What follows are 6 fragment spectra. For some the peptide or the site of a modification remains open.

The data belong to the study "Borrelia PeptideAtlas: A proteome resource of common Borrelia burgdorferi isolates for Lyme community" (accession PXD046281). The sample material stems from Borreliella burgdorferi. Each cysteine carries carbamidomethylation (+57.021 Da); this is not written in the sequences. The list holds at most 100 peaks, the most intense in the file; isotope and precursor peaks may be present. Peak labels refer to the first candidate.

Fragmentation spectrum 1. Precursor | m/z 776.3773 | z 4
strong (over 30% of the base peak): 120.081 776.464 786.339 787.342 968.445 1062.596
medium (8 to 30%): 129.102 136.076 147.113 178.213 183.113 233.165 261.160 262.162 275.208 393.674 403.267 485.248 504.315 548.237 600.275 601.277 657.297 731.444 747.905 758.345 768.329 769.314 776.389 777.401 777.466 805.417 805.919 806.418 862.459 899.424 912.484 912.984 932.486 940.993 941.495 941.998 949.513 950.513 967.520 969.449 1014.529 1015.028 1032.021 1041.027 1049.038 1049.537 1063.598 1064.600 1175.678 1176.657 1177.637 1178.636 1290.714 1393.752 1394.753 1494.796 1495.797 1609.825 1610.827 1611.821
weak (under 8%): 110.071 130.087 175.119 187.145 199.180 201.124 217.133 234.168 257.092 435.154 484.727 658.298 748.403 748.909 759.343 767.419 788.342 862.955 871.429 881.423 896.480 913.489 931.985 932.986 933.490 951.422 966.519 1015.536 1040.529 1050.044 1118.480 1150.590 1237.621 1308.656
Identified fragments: nothing assigned
First choice: no peptide assigned

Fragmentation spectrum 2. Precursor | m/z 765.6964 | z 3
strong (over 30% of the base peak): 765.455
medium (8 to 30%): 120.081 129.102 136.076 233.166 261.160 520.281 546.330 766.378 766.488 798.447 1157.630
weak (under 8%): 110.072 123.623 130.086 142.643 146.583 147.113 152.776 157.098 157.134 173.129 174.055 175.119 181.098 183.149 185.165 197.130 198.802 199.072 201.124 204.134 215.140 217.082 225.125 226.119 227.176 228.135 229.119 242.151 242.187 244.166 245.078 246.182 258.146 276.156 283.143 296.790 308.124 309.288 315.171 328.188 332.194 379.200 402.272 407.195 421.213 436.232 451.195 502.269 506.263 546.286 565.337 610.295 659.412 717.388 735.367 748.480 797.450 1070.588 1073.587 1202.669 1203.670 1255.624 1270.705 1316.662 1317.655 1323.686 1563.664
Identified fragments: nothing assigned
First choice: no reliable match

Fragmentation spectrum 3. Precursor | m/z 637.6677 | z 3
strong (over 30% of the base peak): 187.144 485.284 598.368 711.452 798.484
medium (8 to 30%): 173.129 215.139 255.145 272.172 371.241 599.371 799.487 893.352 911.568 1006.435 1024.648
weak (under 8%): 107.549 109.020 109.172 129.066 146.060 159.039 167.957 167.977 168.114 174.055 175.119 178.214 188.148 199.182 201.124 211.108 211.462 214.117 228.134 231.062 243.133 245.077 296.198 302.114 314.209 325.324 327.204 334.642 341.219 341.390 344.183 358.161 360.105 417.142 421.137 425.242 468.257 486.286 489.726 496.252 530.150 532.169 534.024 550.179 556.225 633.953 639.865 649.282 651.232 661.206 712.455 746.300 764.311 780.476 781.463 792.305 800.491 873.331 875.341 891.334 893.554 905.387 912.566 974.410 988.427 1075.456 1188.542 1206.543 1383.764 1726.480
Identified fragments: nothing assigned
First choice: none found

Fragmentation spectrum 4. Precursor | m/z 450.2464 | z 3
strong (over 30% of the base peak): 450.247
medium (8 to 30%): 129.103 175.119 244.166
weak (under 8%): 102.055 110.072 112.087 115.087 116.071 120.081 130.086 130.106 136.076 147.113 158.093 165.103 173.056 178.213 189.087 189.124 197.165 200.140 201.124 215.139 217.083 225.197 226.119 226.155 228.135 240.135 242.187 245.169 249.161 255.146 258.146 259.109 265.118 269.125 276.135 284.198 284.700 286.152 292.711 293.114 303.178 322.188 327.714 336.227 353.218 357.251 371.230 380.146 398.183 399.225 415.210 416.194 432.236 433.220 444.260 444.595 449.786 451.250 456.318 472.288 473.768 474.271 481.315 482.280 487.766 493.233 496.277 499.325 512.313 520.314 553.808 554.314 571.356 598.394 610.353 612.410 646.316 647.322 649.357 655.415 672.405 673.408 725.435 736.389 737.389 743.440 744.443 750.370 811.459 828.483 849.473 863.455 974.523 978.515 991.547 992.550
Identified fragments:
147.113 y1
244.166 y2
357.251 y3
978.515 y7
553.808 y8^2
610.353 y9^2
371.230 b3
499.325 b4
612.410 b5
129.103 y1-H2O
130.086 y1-NH3
226.155 y2-H2O
353.218 b3-H2O
481.315 b4-H2O
102.055 a1
215.139 a2
450.247 p^3
110.072 imm(H)
136.076 imm(Y)
130.106 y1-H2O isotope
245.169 y2 isotope
554.314 y8^2 isotope
First choice: [Acetyl]-SIKKIHY[Phospho]LPK (confidence 99%)

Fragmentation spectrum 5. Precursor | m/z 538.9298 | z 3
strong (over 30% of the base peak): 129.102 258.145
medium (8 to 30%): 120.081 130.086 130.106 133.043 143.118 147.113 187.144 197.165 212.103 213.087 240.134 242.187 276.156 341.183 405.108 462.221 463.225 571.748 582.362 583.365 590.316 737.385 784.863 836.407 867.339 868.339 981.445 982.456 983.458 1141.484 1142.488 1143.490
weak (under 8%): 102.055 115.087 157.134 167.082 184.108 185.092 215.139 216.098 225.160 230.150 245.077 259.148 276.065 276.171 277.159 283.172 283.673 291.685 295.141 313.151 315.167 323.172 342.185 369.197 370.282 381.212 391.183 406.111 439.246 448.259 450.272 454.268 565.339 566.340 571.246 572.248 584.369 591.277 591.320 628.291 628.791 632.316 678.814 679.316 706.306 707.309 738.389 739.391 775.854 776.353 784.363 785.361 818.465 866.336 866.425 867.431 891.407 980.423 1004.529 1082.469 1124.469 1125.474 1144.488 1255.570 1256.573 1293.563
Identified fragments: nothing assigned
First choice: unknown

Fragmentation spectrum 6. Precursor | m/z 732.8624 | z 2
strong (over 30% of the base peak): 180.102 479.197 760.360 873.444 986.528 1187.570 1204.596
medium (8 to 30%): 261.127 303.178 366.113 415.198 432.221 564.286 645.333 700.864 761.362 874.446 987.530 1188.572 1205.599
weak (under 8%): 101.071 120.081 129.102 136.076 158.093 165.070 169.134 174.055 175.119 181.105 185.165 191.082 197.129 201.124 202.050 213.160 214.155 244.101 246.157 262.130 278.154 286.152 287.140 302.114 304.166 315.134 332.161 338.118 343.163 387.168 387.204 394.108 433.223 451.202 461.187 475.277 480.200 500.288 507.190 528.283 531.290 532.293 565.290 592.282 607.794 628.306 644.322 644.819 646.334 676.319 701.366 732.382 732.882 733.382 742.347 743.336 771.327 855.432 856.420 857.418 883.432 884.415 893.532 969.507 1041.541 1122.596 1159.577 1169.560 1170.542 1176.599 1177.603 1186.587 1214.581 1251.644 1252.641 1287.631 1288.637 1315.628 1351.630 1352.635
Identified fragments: nothing assigned
First choice: no peptide assigned